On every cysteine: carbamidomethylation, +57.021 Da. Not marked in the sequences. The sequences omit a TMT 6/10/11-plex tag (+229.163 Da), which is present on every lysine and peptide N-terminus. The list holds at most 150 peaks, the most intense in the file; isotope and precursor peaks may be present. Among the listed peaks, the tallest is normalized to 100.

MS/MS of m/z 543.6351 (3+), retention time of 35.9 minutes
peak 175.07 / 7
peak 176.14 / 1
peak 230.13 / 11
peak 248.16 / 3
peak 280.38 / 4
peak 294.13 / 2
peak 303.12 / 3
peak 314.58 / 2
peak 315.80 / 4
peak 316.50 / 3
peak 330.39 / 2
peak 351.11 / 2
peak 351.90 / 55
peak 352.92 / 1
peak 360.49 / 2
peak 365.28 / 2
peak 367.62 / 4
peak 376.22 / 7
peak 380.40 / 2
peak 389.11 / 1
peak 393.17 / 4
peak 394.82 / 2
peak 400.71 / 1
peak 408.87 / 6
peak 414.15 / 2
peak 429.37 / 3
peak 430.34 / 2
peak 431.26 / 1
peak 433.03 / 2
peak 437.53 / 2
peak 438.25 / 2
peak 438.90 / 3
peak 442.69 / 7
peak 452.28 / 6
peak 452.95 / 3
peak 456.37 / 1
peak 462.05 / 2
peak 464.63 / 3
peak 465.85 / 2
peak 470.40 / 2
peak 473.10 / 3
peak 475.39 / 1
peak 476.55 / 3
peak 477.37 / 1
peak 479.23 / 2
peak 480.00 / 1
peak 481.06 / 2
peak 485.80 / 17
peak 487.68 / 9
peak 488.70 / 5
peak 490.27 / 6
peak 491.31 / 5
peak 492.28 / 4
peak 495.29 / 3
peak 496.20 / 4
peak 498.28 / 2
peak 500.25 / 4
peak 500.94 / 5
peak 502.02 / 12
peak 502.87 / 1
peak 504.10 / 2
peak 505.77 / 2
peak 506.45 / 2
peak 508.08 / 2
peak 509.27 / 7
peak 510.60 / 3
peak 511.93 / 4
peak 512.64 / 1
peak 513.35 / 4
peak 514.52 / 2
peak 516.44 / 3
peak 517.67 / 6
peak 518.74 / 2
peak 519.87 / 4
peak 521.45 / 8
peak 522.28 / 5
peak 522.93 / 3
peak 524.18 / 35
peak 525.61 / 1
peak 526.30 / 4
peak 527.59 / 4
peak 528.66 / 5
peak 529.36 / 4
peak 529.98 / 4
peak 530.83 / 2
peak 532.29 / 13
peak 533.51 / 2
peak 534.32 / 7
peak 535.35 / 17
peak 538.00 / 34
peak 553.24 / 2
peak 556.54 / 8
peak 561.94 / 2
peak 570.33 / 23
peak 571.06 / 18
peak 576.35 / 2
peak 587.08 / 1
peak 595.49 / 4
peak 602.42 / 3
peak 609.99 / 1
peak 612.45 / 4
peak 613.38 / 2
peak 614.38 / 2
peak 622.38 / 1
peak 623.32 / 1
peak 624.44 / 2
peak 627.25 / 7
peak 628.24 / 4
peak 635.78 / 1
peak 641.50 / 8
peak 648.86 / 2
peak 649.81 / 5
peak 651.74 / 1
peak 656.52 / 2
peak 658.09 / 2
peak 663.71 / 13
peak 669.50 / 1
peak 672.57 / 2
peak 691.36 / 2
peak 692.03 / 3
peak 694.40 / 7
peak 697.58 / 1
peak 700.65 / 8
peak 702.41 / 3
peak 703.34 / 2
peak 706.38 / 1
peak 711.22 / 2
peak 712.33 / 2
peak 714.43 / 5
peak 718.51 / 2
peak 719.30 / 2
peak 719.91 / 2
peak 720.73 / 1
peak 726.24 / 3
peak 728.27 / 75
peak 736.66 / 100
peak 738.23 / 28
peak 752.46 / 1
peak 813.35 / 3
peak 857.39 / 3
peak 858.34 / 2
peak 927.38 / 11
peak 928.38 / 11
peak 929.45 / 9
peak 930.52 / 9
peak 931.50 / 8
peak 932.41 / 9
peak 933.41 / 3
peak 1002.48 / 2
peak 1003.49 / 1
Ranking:
1) KDNSVHWER (0.99)
Modifications: only the fixed ones
Formula: C66[13C]8H115N19[15N]2O20
Precursor mass error: -0.1 ppm
Protein match: Alpha-2-macroglobulin (A2M, P01023)
Residues: 1177-1185
Identified fragments: 175.07 [y1]; 351.90 [b2^2]; 485.80 [b8^3]; 490.27 [y3]; 502.02 [b5^2]; 538.00 [parent-H2O^3]; 570.33 [b6^2]; 627.25 [y4]; 663.71 [b7^2]; 702.41 [b2]; 728.27 [b8^2]; 813.35 [y6]; 927.38 [y7]

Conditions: Organism: Homo sapiens. BALF supernatant filtered, concentrated, albumin/IgG depleted, acetone precipitated, FASP trypsin digestion, TMT 10-plex labelling, pooled, C18 StageTip high-pH fractionation (10 fractions); nanoLC C18, Orbitrap Fusion Lumos, positive DDA SPS-MS3. Recorded for this sample: material: bronchoalveolar lavage fluid supernatant; mixed groups: active TB pretreatment and end of treatment in one TMT set; extract: albumin and IgG depleted, C18 StageTip fractionated peptides; fraction: fraction 5. The sample was digested using trypsin. Measured on Orbitrap Fusion Lumos (CID). Fragment tolerance: 0.5 m/z.